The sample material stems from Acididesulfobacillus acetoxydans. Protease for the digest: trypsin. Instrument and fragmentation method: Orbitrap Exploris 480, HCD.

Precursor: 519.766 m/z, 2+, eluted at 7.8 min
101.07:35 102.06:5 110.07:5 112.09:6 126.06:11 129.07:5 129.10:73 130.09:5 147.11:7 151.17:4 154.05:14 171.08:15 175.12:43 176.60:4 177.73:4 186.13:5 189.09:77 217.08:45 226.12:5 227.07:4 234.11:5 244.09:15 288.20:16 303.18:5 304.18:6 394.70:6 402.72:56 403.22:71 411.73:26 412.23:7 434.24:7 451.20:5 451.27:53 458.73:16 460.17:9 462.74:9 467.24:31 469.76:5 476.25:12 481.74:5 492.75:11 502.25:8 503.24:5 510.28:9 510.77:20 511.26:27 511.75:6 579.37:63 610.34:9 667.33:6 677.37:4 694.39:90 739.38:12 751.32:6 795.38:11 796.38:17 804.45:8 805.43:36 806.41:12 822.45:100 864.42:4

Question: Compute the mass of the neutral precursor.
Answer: 1037.517 Da. Working: subtract the proton mass 1.00728 from the m/z, then multiply by 2.

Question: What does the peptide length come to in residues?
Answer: Number of residues: 8.

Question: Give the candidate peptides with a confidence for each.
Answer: SEQDKYLR (prob. 99%)

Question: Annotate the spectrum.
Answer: 101.07 -> immonium Q; 102.06 -> immonium E; 112.09 -> immonium R-NH3; 175.12 -> y1; 189.09 -> a2; 217.08 -> b2; 244.09 -> int QD; 288.20 -> y2; 402.72 -> y6-H2O^2+; 403.22 -> y6-NH3^2+; 411.73 -> y6^2+; 434.24 -> y3-NH3; 451.27 -> y3; 460.17 -> b4; 467.24 -> y7-H2O^2+; 476.25 -> y7^2+; 510.77 -> parent-H2O^2+; 579.37 -> y4; 677.37 -> y5-NH3; 694.39 -> y5; 751.32 -> b6; 804.45 -> y6-H2O; 805.43 -> y6-NH3; 822.45 -> y6; 864.42 -> b7

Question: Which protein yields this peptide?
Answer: Heat shock hsp20 proteins family profile (DEACI_2834, A0A8S0WZT9), residues 90 to 97.